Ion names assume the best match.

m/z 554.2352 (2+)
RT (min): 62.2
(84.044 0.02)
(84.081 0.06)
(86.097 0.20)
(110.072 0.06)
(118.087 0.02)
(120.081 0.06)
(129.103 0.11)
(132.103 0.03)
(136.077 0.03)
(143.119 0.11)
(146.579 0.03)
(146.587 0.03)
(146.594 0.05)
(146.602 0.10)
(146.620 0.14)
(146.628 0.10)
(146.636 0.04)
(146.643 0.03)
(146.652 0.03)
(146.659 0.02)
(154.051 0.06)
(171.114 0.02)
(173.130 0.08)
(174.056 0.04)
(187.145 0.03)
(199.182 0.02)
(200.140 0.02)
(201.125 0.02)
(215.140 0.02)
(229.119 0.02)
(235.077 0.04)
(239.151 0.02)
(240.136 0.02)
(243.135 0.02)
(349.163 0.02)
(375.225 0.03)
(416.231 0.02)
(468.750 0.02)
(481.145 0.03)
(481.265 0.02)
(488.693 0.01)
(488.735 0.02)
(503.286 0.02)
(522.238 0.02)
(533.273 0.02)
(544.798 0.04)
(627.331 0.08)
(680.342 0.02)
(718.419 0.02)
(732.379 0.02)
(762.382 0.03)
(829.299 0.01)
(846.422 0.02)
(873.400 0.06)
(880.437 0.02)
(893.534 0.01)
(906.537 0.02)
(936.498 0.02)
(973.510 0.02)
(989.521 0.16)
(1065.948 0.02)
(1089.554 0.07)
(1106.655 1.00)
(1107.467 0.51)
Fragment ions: y_1 +L 132.10 | y_3 +HF 416.23 | y_5 +PN 627.33 | y_7 +MD 873.40 | b_2 +SM(+15.99) 235.08 | b_4 +MD 481.15 | b_7 +PNH 829.30 | b_8^2 +F 488.69 | p-CH4SO^2 522.24 | p 1107.47 | imm(L/I) 86.10 | imm(H) 110.07 | imm(F) 120.08
Putative peptide: SM(+15.99)MDPNHFL
Estimated confidence: probable
Modifications: oxidation on M2; Theoretical neutral mass: 1106.4525 Da; Matched intensity: 28%; Bond coverage: 5 of 8; Protein: E3 ubiquitin-protein ligase UBR2 (UBR2, Q8IWV8); Order not shown by the fragments: S1-M2, M3-D4, P5-N6

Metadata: The sample was taken from Homo sapiens. Recorded for this sample: run type: fraction series; strain: SK-N-MC expressing HLA-A*02:01; material: cells; health: Ewing sarcoma; treatment: untreated; extract: HLA class I peptides (bb7.2 immunoprecipitation); fraction: 5. No protease was added before measurement. Analysis was carried out on Orbitrap Fusion.